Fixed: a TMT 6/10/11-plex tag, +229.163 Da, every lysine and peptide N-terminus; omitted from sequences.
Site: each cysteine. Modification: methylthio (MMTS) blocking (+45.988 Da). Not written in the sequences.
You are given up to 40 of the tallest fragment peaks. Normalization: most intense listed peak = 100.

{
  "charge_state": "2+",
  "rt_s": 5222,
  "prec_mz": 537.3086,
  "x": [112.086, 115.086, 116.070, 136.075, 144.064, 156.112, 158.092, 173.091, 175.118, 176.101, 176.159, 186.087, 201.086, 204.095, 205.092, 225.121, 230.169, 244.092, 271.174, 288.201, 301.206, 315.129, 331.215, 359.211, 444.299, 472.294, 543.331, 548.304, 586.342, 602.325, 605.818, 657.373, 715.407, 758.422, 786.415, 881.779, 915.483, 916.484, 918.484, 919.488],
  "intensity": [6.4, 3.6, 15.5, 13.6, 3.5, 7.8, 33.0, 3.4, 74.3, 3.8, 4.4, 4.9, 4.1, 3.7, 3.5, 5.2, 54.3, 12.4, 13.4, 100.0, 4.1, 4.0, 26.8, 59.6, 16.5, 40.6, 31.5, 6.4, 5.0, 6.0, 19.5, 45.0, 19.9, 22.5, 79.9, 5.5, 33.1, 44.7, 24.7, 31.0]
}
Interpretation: ELANEIR
Confidence: 65%
Not ruled out: ELANELR [30%]
Annotated peaks under the best match:
| m/z | ion |
|---|---|
| 112.086 | immonium R-NH3 |
| 158.092 | y1-NH3 |
| 175.118 | y1 |
| 186.087 | int. AN |
| 230.169 | cleaved tag |
| 244.092 | int. NE |
| 271.174 | y2-NH3 |
| 288.201 | y2 |
| 315.129 | int. ANE |
| 331.215 | a1 |
| 359.211 | b1 |
| 444.299 | a2 |
| 472.294 | b2 |
| 543.331 | b3 |
| 602.325 | y5 |
| 657.373 | b4 |
| 715.407 | y6 |
| 758.422 | a5 |
| 786.415 | b5 |

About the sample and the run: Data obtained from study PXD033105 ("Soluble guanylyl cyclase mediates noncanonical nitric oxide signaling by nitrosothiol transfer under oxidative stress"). The study's record names Mus musculus and Rattus norvegicus. Digestion protease: trypsin. For these measurements the instrument was Q Exactive HF.